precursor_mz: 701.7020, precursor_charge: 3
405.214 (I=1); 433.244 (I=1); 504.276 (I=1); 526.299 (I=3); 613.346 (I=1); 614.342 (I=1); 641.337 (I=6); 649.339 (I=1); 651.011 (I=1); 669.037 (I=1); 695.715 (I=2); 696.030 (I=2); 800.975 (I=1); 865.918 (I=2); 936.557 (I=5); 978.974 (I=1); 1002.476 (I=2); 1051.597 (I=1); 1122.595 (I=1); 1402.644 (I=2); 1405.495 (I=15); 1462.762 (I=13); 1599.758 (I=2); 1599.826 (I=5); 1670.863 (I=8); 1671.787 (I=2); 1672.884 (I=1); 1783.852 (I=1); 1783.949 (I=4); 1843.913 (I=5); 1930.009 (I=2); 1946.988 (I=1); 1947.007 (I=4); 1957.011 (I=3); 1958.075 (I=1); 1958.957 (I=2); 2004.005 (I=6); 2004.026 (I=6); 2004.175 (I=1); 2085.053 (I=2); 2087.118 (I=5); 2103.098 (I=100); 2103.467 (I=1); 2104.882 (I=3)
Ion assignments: y8 at 936.557; y9 +D at 1051.597; y9²⁺ at 526.299; y13 at 1462.762; y14 +H at 1599.826; y15 +A at 1670.863; y16 +I at 1783.949; y17 +Y at 1947.007; y18 +G at 2004.026; b4 at 433.244; b5 +A at 504.276; b6 +H at 641.337; b16²⁺ at 865.918; b17 +L at 1843.913; b18 +L at 1957.011; y17-NH3 at 1930.009; a6 at 613.346; prec-NH3³⁺ at 696.030; prec at 2103.098; internal-GYIA at 405.214
Possible peptides:
#1 VGYIAHPNEADGLH[Carbamidomethyl]AQLLK, 70%
#2 something unlisted, 30%

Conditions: Sample source (organism): Oryza sativa. The study seeks protein interactors of DNR1, a rice factor regulating nitrogen use efficiency. DNR1-Flag was immunoprecipitated from transgenic rice lines and co-purified proteins were identified by mass spectrometry. Experimental condition: strain: Zhonghua 11; genotype: pAct::DNR1-Flag transgenic; treatment: anti-Flag co-immunoprecipitation of DNR1-Flag; extract: anti-Flag immunoprecipitate, gel band. Proteolysis: trypsin. Fragment spectra were generated by CID and measured on autoflex.